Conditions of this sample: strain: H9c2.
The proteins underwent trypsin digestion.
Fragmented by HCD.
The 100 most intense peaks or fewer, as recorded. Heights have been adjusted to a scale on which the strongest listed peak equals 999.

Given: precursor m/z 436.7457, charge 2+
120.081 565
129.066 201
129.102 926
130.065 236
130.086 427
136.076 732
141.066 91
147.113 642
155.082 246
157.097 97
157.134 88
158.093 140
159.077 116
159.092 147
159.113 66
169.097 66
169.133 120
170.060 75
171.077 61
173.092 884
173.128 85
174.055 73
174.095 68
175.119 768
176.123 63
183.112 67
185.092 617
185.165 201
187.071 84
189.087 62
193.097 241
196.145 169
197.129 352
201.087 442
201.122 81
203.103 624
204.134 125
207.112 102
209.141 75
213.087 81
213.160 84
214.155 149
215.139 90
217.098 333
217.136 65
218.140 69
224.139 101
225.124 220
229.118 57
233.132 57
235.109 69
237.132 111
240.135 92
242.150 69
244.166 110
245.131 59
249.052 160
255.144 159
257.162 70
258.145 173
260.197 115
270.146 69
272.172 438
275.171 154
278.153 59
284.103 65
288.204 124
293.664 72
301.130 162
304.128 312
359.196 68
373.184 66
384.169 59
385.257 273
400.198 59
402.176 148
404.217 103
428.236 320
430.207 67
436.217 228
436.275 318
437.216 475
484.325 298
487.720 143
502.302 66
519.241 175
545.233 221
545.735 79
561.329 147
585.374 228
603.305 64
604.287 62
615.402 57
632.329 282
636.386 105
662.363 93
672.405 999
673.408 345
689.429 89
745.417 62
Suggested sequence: AESTVLPR (99%)
Error: +0.6 ppm
Share of listed intensity explained: 27%
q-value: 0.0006
Observed mass: 871.477 Da
Fragment annotation: 158.093 y(1)-NH3, 173.092 a(2), 174.095 a(2) iso1, 175.119 y(1), 176.123 y(1) iso1, 201.087 b(2), 255.144 y(2)-NH3, 272.172 y(2), 385.257 y(3), 428.236 p-NH3(2+), 484.325 y(4), 585.374 y(5), 672.405 y(6), 673.408 y(6) iso1